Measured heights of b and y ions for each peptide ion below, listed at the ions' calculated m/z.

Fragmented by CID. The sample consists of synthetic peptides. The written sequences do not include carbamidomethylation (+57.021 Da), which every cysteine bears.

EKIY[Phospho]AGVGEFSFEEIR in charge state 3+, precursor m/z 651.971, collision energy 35
209.13 , 1 y3++ / 258.14 , 2 b2 / 273.65 , 2 y4++ /
288.20 , 19 y2 / 307.63 , 1 b4++ / 343.15 , 5 b5++ /
347.18 , 9 y5++ / 371.23 , 6 b3 / 390.70 , 22 y6++ /
417.25 , 25 y3 / 421.20 , 9 b7++ / 449.71 , 8 b8++ /
464.23 , 49 y7++ / 514.23 , 33 b9++ / 528.75 , 13 y8++ /
546.29 , 69 y4 / 557.26 , 30 y9++ / 587.76 , 82 b10++ /
606.80 , 21 y10++ / 614.26 , 15 b4 / 631.28 , 98 b11++ /
635.31 , 29 y11++ / 670.83 , 8 y12++ / 685.30 , 6 b5 /
693.36 , 72 y5 / 704.81 , 21 b12++ / 742.32 , 9 b6 /
769.33 , 37 b13++ / 780.39 , 100 y6 / 792.34 , 6 y13++ /
833.86 , 50 b14++ / 841.39 , 32 b7 / 848.88 , 5 y14++ /
890.40 , 68 b15++ / 898.41 , 11 b8 / 912.93 , 8 y15++ /
927.46 , 45 y7 / 1027.45 , 29 b9 / 1056.50 , 6 y8 /
1113.52 , 9 y9 / 1174.52 , 7 b10 / 1261.55 , 1 b11

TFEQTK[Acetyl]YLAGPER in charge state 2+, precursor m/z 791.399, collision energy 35
249.12 , 1 b2 / 378.17 , 3 b3 / 401.21 , 14 y3 /
458.24 , 100 y4 / 506.22 , 3 b4 / 529.27 , 49 y5 /
602.82 , 4 y10++ / 607.27 , 4 b5 / 642.36 , 23 y6 /
667.34 , 13 y11++ / 740.88 , 3 y12++ / 777.38 , 13 b6 /
805.42 , 37 y7 / 940.44 , 10 b7 / 975.53 , 14 y8 /
1053.53 , 21 b8 / 1076.57 , 13 y9 / 1124.56 , 54 b9 /
1181.58 , 12 b10 / 1204.63 , 8 y10 / 1333.67 , 5 y11 /
1407.68 , 4 b12

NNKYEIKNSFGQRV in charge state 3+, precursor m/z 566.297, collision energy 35
201.63 , 1 y3++ / 229.09 , 5 b2 / 303.67 , 2 y5++ /
357.19 , 3 b3 / 402.25 , 4 y3 / 404.21 , 4 y7++ /
445.74 , 5 b7++ / 459.27 , 38 y4 / 468.26 , 25 y8++ /
502.76 , 7 b8++ / 520.25 , 8 b4 / 524.80 , 40 y9++ /
546.28 , 9 b9++ / 589.32 , 12 y10++ / 606.34 , 29 y5 /
619.81 , 4 b10++ / 648.32 , 3 b11++ / 649.29 , 18 b5 /
670.85 , 100 y11++ / 693.37 , 31 y6 / 712.35 , 1 b12++ /
734.90 , 54 y12++ / 762.38 , 21 b6 / 790.40 , 4 b13++ /
791.92 , 5 y13++ / 807.41 , 47 y7 / 890.47 , 7 b7 /
935.51 , 2 y8

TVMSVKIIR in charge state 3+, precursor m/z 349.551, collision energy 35
201.12 , 9 b2 / 358.24 , 2 y6++ / 401.29 , 2 y3 /
423.77 , 100 y7++ / 473.30 , 13 y8++

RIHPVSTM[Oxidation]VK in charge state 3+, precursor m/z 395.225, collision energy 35
135.60 , 2 b2++ / 147.11 , 5 y1 / 197.11 , 11 y3++ /
204.13 , 3 b3++ / 246.18 , 2 y2 / 252.66 , 7 b4++ /
270.19 , 3 b2 / 302.19 , 17 b5++ / 340.69 , 1 y6++ /
345.71 , 3 b6++ / 389.21 , 100 y7++ / 407.25 , 68 b3 /
457.74 , 3 y8++ / 469.75 , 20 b8++ / 494.26 , 3 y4 /
504.30 , 2 b4 / 514.28 , 1 y9++ / 519.28 , 12 b9++ /
581.30 , 52 y5 / 603.37 , 2 b5 / 680.36 , 4 y6 /
777.42 , 2 y7

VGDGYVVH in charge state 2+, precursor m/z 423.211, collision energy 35
156.08 , 10 y1 / 157.10 , 33 b2 / 255.15 , 8 y2 /
272.12 , 18 b3 / 329.15 , 9 b4 / 345.17 , 16 y6++ /
354.21 , 25 y3 / 373.68 , 4 y7++ / 492.21 , 11 b5 /
517.28 , 19 y4 / 574.30 , 31 y5 / 591.28 , 4 b6 /
689.33 , 100 y6 / 690.35 , 43 b7 / 746.35 , 87 y7

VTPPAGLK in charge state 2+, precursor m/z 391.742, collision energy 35
201.12 , 41 b2 / 291.68 , 95 y6++ / 342.21 , 1 y7++ /
582.36 , 100 y6

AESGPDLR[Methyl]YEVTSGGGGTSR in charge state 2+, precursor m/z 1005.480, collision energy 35
591.28 , 2 y7 / 670.30 , 2 b7 / 678.32 , 3 y8 /
727.37 , 100 y14++ / 779.36 , 3 y9 / 833.41 , 1 y16++ /
840.42 , 1 b8 / 861.92 , 2 y17++ / 878.43 , 7 y10 /
905.44 , 31 y18++ / 1132.53 , 4 b10 / 1170.54 , 9 y12 /
1231.60 , 2 b11 / 1332.64 , 1 b12 / 1453.74 , 1 y14

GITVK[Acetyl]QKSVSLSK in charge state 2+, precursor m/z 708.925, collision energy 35
234.14 , 24 y2 / 272.16 , 12 b3 / 347.23 , 12 y3 /
371.23 , 10 b4 / 399.25 , 4 b7++ / 434.26 , 47 y4 /
438.76 , 2 y8++ / 442.76 , 1 b8++ / 492.30 , 1 b9++ /
523.81 , 43 y9++ / 533.33 , 17 y5 / 535.81 , 4 b10++ /
541.33 , 11 b5 / 573.35 , 64 y10++ / 592.36 , 2 b11++ /
620.36 , 63 y6 / 623.87 , 100 y11++ / 635.87 , 7 b12++ /
669.39 , 11 b6 / 680.41 , 6 y12++ / 748.46 , 42 y7 /
797.49 , 8 b7 / 876.51 , 59 y8 / 884.52 , 14 b8 /
983.59 , 25 b9 / 1046.62 , 76 y9 / 1070.62 , 15 b10 /
1145.69 , 17 y10 / 1183.70 , 24 b11 / 1246.74 , 12 y11 /
1270.74 , 12 b12

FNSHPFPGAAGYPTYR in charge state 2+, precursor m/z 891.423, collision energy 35
349.15 , 2 b3 / 449.72 , 1 y8++ / 486.21 , 14 b4 /
526.76 , 5 y10++ / 536.28 , 10 y4 / 583.26 , 2 b5 /
600.30 , 1 y11++ / 648.82 , 2 y12++ / 699.35 , 2 y5 /
717.35 , 6 y13++ / 730.33 , 19 b6 / 756.37 , 7 y6 /
760.87 , 8 y14++ / 817.89 , 3 y15++ / 827.38 , 9 b7 /
898.44 , 2 y8 / 955.46 , 6 y9 / 1026.48 , 4 b10 /
1052.52 , 50 y10 / 1083.50 , 2 b11 / 1199.58 , 8 y11 /
1246.56 , 9 b12 / 1296.64 , 100 y12

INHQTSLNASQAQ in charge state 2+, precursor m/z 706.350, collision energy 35
218.11 , 14 y2 / 346.17 , 8 y3 / 365.19 , 4 b3 /
433.20 , 29 y4 / 490.25 , 2 b9++ / 493.25 , 8 b4 /
504.24 , 20 y5 / 533.77 , 5 b10++ / 592.79 , 3 y11++ /
594.30 , 25 b5 / 597.80 , 13 b11++ / 618.28 , 43 y6 /
633.32 , 100 b12++ / 649.81 , 4 y12++ / 681.33 , 15 b6 /
731.37 , 11 y7 / 794.42 , 43 b7 / 818.40 , 15 y8 /
908.46 , 41 b8 / 919.45 , 8 y9 / 979.50 , 76 b9 /
1047.51 , 6 y10 / 1066.53 , 29 b10 / 1184.57 , 3 y11 /
1194.59 , 53 b11 / 1265.62 , 56 b12

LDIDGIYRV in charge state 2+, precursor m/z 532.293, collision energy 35
229.12 , 24 b2 / 274.19 , 11 y2 / 304.18 , 13 y5++ /
342.20 , 14 b3 / 361.70 , 5 y6++ / 418.24 , 21 y7++ /
437.25 , 60 y3 / 457.23 , 52 b4 / 473.75 , 68 b8++ /
475.75 , 14 y8++ / 514.25 , 100 b5 / 550.33 , 11 y4 /
607.36 , 41 y5 / 627.33 , 14 b6 / 722.38 , 40 y6 /
790.40 , 3 b7 / 835.47 , 40 y7 / 946.50 , 5 b8 /
950.49 , 6 y8

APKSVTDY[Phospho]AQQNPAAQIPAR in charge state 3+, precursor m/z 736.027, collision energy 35
246.16 , 1 y2 / 297.19 , 2 b3 / 328.20 , 1 y6++ /
343.21 , 38 y3 / 412.24 , 44 y8++ / 456.29 , 22 y4 /
469.26 , 9 y9++ / 471.70 , 2 b8++ / 483.29 , 3 b5 /
507.22 , 2 b9++ / 533.29 , 7 y10++ / 571.25 , 12 b10++ /
584.35 , 29 y5 / 597.32 , 5 y11++ / 632.84 , 4 y12++ /
635.28 , 19 b11++ / 655.39 , 34 y6 / 692.30 , 83 b12++ /
699.37 , 7 b7 / 726.43 , 27 y7 / 740.83 , 1 b13++ /
754.36 , 3 y13++ / 776.35 , 13 b14++ / 811.87 , 15 y14++ /
823.48 , 100 y8 / 862.39 , 4 y15++ / 875.89 , 19 b16++ /
911.93 , 1 y16++ / 932.44 , 58 b17++ / 937.52 , 21 y9 /
942.40 , 7 b8 / 955.44 , 3 y17++ / 980.96 , 2 b18++ /
1013.43 , 5 b9 / 1016.48 , 2 b19++ / 1065.58 , 5 y10 /
1141.49 , 13 b10 / 1193.64 , 2 y11 / 1269.55 , 8 b11 /
1383.59 , 11 b12

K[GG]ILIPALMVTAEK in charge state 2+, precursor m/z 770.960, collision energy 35
339.68 , 2 y6++ / 356.23 , 13 b2 / 432.29 , 1 b7++ /
448.24 , 3 y4 / 469.31 , 23 b3 / 547.31 , 3 y5 /
582.40 , 53 b4 / 597.87 , 2 b10++ / 678.35 , 2 y6 /
679.45 , 1 b5 / 750.49 , 3 b6 / 791.43 , 1 y7 /
862.47 , 1 y8 / 863.57 , 2 b7 / 959.52 , 100 y9 /
994.61 , 2 b8 / 1072.61 , 35 y10 / 1093.68 , 3 b9 /
1185.69 , 49 y11 / 1265.77 , 1 b11 / 1298.78 , 1 y12 /
1394.81 , 1 b12